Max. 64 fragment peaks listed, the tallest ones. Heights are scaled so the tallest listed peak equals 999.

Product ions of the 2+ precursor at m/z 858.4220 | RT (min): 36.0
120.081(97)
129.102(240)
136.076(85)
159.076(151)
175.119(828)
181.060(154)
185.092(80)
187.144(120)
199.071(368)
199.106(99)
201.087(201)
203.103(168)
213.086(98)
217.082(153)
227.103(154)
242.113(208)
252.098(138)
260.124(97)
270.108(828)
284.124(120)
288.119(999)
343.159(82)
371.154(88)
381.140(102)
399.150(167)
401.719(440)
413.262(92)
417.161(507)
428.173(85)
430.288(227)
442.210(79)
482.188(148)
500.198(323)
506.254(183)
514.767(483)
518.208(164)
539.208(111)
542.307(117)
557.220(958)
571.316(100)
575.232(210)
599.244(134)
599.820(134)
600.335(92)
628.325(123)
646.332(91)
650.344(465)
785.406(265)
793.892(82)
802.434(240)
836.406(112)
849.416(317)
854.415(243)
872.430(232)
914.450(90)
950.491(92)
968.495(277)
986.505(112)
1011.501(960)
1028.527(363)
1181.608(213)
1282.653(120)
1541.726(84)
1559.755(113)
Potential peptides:
1) [+42.0106]-SSAETGLPEGWEVRR (firm, 99%)
Theoretical neutral mass: 1714.8275 Da
Precursor error: +1.2 ppm
Explained intensity: 73%
Cleavages seen: 10 of 14
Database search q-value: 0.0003
Peak assignments: 159.076 -> int(SA) | 175.119 -> y1 | 199.071 -> b2-H2O | 199.106 -> int(PE-CO) | 201.087 -> int(AE) | 217.082 -> b2 | 227.103 -> int(PE) | 260.124 -> a3 | 270.108 -> b3-H2O | 284.124 -> int(PEG) | 288.119 -> b3 | 399.150 -> b4-H2O | 413.262 -> y3-NH3 | 417.161 -> b4 | 430.288 -> y3 | 500.198 -> b5-H2O | 506.254 -> y8-NH3²⁺ | 514.767 -> y8²⁺ | 518.208 -> b5 | 542.307 -> y4-NH3 | 557.220 -> b6-H2O | 575.232 -> b6 | 599.244 -> int(PEGWE) | 599.820 -> y10²⁺ | 650.344 -> y11²⁺ | 785.406 -> y6-NH3 | 793.892 -> y14²⁺ | 802.434 -> y6 | 849.416 -> precursor-H2O²⁺ | 914.450 -> y7-NH3 | 1011.501 -> y8-NH3 | 1028.527 -> y8 | 1181.608 -> y10-NH3 | 1282.653 -> y11-NH3 | 1541.726 -> b14

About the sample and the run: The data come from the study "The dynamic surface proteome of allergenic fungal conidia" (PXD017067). Recorded for this sample: organism: Alternaria alternata; material: resting conidia. The digesting enzyme was trypsin. MS instrument: Q Exactive.